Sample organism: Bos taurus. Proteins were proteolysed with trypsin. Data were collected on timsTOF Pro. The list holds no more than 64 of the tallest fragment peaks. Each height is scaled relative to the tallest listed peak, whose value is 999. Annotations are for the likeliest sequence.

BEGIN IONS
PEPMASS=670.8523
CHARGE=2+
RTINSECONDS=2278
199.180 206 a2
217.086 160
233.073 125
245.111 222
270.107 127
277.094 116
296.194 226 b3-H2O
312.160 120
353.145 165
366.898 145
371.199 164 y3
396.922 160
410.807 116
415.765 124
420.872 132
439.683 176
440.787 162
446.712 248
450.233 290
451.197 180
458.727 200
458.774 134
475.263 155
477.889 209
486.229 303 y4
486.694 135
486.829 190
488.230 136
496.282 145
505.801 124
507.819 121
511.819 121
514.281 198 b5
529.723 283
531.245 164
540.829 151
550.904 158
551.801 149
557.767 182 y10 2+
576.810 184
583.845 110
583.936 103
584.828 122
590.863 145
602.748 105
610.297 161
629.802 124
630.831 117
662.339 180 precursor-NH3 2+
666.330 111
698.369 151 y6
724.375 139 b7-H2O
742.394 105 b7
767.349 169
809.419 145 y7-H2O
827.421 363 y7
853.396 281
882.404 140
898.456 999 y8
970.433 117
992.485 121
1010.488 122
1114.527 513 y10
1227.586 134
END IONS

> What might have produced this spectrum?
* LLSEAEVLDHSK, secure